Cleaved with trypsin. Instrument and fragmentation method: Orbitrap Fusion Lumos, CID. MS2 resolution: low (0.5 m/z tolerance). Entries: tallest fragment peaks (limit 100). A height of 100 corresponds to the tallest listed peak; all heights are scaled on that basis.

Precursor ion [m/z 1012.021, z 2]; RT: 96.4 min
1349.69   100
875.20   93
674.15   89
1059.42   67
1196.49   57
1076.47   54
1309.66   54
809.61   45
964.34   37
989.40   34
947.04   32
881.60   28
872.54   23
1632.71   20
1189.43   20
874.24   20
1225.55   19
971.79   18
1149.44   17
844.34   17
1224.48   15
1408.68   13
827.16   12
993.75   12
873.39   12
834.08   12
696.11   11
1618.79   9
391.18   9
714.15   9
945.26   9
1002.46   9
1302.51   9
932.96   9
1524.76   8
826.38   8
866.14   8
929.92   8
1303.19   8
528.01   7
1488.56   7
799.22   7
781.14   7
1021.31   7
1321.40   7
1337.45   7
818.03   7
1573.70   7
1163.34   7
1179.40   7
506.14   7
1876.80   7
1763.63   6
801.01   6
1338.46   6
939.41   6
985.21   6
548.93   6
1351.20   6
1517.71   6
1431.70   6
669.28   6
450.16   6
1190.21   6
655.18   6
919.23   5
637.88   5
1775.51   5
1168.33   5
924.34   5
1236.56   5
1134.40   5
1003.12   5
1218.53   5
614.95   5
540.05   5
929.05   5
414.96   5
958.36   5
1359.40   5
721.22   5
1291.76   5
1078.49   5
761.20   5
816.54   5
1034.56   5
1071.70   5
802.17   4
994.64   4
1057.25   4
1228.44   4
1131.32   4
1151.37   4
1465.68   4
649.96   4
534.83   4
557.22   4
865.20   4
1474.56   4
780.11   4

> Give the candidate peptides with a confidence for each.
  TGDMPLVLHGGTGIPADMIK	99%

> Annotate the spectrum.
- y3, 391.18
- y4, 506.14
- y6, 674.15
- y8, 844.34
- y9, 945.26
- y10, 1002.46
- y11, 1059.42
- y12, 1196.49
- y13, 1309.66
- y14, 1408.68
- y16, 1618.79
- y16++, 809.61
- y17++, 875.20
- y18++, 932.96
- b7, 714.15
- b9, 964.34
- b10, 1021.31
- b11, 1078.49
- b13, 1236.56
- b14, 1349.69
- b16, 1517.71
- b17, 1632.71
- b18, 1763.63
- b19, 1876.80
- y8-H2O, 826.38
- b13-H2O, 1218.53
- b7-H2O or y14-H2O++, 696.11